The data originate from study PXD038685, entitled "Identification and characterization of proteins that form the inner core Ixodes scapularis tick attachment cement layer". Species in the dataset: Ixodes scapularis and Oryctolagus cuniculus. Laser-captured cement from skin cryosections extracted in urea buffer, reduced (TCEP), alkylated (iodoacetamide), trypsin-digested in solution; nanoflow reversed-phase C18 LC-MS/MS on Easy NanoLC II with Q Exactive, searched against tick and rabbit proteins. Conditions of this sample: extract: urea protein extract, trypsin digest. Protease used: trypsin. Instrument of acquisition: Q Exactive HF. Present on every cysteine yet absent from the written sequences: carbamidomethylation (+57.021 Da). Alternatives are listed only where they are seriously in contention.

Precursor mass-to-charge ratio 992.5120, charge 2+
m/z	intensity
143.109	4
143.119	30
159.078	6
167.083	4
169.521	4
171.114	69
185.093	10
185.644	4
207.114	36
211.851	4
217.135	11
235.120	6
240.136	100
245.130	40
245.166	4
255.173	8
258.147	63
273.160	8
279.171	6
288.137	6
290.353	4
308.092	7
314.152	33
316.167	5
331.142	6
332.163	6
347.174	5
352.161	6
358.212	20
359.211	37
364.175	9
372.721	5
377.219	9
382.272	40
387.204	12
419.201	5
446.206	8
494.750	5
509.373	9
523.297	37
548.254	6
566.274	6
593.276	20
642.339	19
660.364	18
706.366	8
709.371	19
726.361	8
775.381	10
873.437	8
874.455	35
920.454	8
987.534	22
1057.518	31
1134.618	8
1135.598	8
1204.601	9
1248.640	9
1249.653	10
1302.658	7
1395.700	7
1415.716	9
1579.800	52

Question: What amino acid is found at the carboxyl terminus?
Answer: The residue is phenylalanine (F).

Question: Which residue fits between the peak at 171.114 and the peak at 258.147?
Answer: Observed 87.033, residue mass 87.032, matched to serine (S).

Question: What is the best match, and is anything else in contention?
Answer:
* VASFPSFNFIVDHPFLF (prob. 99%)

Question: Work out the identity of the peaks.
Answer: b3-H2O at 240.14, b2 at 171.11, b3 at 258.15, y13 at 1579.80, internal FP at 245.13, y4 at 523.30, y7 at 874.46, internal SFP-H2O at 314.15, a2 at 143.12, y8 at 987.53, internal PSFNF at 593.28, internal PFL at 358.21, y5 at 660.36, b4-H2O at 387.20, internal FP-CO at 217.14, internal PS at 185.09, y10 13C at 1249.65, y6 at 775.38, y10 at 1248.64, internal PSFN at 446.21, y9 at 1134.62, y11 at 1395.70, internal VDH at 352.16, internal AS at 159.08, y2 at 279.17, internal HP at 235.12, internal SFP at 332.16, internal PS-H2O at 167.08

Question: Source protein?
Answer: Blood meal-induced serine protease inhibitor (A0A068EU07, Ixodes scapularis), residues 357 to 373.

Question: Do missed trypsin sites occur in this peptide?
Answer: None were missed.

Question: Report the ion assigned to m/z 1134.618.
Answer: What appears at m/z 1134.618 is y9, namely the last 9 residues (FIVDHPFLF), charge 1+.